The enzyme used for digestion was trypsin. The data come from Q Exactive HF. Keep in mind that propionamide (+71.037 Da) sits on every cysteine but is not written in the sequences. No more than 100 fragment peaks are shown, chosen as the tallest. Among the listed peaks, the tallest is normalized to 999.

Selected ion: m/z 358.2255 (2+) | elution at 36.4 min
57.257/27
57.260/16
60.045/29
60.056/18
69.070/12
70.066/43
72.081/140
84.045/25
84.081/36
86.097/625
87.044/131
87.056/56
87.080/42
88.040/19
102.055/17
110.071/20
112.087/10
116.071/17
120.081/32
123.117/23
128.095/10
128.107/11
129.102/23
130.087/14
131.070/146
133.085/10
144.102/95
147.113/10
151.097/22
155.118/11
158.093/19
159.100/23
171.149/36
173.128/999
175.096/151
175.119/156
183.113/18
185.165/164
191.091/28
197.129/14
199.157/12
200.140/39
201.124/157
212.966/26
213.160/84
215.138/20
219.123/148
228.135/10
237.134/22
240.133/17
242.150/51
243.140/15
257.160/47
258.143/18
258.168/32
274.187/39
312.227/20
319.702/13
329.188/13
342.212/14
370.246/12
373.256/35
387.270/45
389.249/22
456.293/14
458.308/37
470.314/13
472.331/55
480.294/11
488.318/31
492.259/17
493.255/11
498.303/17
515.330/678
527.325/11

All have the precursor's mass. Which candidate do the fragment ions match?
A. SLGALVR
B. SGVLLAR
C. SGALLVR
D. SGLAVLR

Pick A, SLGALVR. Matched b and y ions by option: 8 for A, 2 for B, 4 for C and 5 for D.

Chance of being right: 98%
Fragment ions: 60.045 [a_1], 72.081 [immonium V], 86.097 [immonium L/I], 112.087 [immonium R-NH3], 158.093 [y_1-NH3], 173.128 [a_2], 175.119 [y_1], 183.113 [b_2-H2O], 185.165 [internal LV-CO], 201.124 [b_2], 213.160 [internal LV], 240.133 [b_3-H2O], 242.150 [internal LGA], 257.160 [y_2-NH3], 258.143 [b_3], 258.168 [y_5²⁺], 274.187 [y_2], 370.246 [y_3-NH3], 387.270 [y_3], 458.308 [y_4], 498.303 [y_5-NH3], 515.330 [y_5]